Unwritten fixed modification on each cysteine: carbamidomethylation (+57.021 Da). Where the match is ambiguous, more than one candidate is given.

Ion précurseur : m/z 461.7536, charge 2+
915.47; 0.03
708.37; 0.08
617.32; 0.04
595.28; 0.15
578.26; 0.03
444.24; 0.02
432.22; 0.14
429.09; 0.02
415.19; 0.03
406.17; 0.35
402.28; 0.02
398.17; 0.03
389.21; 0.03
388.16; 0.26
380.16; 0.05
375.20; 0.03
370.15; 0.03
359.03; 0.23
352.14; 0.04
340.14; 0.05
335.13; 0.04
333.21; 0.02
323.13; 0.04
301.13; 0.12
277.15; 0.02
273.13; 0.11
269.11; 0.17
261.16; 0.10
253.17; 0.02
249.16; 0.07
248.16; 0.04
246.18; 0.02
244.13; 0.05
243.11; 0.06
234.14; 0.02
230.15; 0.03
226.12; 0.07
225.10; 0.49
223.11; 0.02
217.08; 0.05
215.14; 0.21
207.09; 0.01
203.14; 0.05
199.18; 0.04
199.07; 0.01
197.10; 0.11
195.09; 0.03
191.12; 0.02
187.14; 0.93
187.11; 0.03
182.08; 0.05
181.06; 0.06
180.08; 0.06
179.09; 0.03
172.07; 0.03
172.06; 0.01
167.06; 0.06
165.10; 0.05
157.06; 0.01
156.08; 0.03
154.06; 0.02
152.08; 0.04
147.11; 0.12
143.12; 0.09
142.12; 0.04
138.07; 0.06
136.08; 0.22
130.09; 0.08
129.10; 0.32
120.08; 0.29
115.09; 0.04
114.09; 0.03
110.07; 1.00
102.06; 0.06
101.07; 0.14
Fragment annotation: y1 +K = 147.11, y2 +N = 261.16, y3 +N = 375.20, y4 +G = 432.22, y5 +Y = 595.28, y6 +I = 708.37, b2 +TL = 215.14, y1-H2O = 129.10, y1-NH3 = 130.09, y2-NH3 = 244.13, y4-NH3 = 415.19, y5-NH3 = 578.26, a2 = 187.14, YGN internal = 335.13, imm(Y) = 136.08
Hits:
  TLIYGNNK 99%
Chemical formula: C41H67N11O13 | Intensity explained: 33% | Cleavages seen: 6 of 7 | Measured neutral mass: 921.493 Da

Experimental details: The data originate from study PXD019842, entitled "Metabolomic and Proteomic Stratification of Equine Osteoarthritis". Sample origin: Equus caballus. Recorded for this sample: material: synovial fluid; extract: ProteoMiner depleted. The proteins had been digested by trypsin. The experiment used Q Exactive as its mass spectrometer.